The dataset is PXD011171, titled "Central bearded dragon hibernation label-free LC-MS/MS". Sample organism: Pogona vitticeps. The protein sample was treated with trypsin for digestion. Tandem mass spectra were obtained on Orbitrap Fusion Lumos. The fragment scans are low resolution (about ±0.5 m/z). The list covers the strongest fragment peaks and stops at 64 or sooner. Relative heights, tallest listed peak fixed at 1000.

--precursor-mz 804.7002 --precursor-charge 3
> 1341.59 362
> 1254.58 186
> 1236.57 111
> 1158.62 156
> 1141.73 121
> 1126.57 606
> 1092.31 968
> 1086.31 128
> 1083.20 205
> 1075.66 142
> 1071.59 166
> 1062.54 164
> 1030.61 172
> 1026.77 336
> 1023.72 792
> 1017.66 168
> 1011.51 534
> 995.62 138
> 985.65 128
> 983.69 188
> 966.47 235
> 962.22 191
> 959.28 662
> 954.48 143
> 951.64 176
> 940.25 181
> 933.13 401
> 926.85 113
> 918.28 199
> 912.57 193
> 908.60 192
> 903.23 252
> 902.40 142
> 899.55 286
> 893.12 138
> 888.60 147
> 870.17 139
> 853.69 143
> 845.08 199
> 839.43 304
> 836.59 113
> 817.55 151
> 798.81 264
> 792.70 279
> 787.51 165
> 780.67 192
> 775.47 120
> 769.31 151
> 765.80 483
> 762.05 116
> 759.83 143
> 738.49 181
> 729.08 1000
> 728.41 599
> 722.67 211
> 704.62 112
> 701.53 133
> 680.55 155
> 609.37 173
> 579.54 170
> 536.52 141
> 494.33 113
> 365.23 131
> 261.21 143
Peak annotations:
1126.57  y9
1011.51  y8
1341.59  y11
1026.77  b18++
839.43  y6
798.81  parent-H2O+++
908.60  b8 or y15-H2O++
1254.58  y10
738.49  y5
609.37  y4
1017.66  b18-H2O++
1071.59  b9
787.51  b14++ or y13-H2O++
1158.62  b10
954.48  y7
902.40  b16++
536.52  b9++
701.53  b12++
1086.31  y18++
1236.57  y10-H2O
Matches:
- KIAEHNQSYSQDGDTETFWR, high, 99%
Formula: C104H150N30O37 | Calculated mass: 2411.0778 Da | Error: +0.4 ppm | Share of listed intensity explained: 29% | Cleavages seen: 10 of 19 | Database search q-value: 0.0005 | Protein match: Thymopoietin isoform X1 (TMPO, A0A6J0ULL0) | Taxon: Pogona vitticeps | Residues whose order the peaks leave open: K1-I2, A3-Y9, T17-F18, W19-R20